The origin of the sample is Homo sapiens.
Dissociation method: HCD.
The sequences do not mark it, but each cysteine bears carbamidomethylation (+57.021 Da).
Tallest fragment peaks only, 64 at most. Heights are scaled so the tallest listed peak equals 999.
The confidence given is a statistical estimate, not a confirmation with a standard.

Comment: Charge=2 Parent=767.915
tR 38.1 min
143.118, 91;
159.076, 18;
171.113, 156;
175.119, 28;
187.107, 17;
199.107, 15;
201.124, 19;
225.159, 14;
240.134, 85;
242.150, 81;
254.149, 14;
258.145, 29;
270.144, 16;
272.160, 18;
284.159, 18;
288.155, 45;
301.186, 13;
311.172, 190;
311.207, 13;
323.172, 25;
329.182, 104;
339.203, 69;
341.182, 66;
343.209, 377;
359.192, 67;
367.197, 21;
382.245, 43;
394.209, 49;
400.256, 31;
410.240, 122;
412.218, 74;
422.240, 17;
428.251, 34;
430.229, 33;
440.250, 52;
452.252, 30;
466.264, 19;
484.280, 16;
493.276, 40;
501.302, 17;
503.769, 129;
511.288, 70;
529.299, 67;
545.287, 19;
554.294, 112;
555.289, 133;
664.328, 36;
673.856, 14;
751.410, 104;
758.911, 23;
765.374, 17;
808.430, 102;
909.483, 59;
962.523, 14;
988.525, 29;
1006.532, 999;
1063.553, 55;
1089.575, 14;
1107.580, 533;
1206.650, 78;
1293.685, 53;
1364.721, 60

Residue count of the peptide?
It has 16 residues.

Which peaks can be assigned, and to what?
143.118 a2, 159.076 int(AS), 171.113 b2, 175.119 y1, 187.107 int(SV), 199.107 int(TP), 201.124 int(VT), 240.134 int(VAS-H2O), 242.150 b3, 254.149 int(GPV), 258.145 int(VAS), 270.144 int(SVT-H2O), 288.155 int(SVT), 301.186 a4, 311.172 b4-H2O, 329.182 b4, 343.209 y3, 359.192 int(ASVT), 400.256 a5, 410.240 b5-H2O, 428.251 b5, 452.252 int(PTGPV), 501.302 a6, 503.769 y10++, 511.288 b6-H2O, 529.299 b6, 545.287 y11-H2O++, 554.294 y11++, 555.289 y5, 673.856 y14-H2O++, 751.410 y7, 758.911 p-H2O++, 808.430 y8, 909.483 y9, 962.523 b11-H2O, 988.525 y10-H2O, 1006.532 y10, 1089.575 y11-H2O, 1107.580 y11, 1206.650 y12, 1293.685 y13, 1364.721 y14

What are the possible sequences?
AVASVTPTGPVPDPAR
Confidence: 0.99

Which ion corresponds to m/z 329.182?
The signal at m/z 329.182 corresponds to b4, namely the first 4 residues (AVAS), charge 1+.

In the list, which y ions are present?
y1, y3, y5, y7, y8, y9, y10, y11, y12, y13 and y14.

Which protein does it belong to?
GAS2-like protein 1 (GAS2L1, Q99501), residues 534 to 549.